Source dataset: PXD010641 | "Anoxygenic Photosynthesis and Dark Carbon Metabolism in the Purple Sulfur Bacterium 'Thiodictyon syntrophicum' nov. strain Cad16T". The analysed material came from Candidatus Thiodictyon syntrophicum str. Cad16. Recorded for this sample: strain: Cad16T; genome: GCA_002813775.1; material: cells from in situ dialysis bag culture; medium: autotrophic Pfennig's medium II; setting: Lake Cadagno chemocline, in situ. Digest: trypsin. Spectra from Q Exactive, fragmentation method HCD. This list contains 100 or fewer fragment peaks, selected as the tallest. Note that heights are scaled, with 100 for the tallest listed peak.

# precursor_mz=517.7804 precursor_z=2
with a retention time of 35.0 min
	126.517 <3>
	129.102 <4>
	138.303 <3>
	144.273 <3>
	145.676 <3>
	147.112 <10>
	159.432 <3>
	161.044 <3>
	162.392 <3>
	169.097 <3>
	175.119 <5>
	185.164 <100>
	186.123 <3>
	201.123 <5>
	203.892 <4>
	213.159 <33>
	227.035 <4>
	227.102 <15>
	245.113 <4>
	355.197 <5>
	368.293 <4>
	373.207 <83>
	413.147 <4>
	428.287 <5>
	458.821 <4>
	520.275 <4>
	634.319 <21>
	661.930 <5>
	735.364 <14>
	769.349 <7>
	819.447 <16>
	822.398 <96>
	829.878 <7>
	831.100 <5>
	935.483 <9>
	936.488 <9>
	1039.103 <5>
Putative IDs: {"VLSTGGFPEK": "firm"}
Elemental formula: C47H75N11O15; Theoretical neutral mass: 1033.5444 Da; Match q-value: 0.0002; Protein: Sulfate adenylyltransferase (sat, A0A2K8UAC5); Location: 161-170; Taxon: Candidatus Thiodictyon; Measured neutral mass: 1033.546 Da
Peaks accounted for: 129.102 (y(1)-H2O), 147.112 (y(1)), 185.164 (a(2)), 201.123 (LS internal), 213.159 (b(2)), 227.102 (PE internal), 355.197 (y(3)-H2O), 373.207 (y(3)), 520.275 (y(4)), 634.319 (y(6)), 735.364 (y(7)), 822.398 (y(8)), 935.483 (y(9)), 936.488 (y(9) M+1)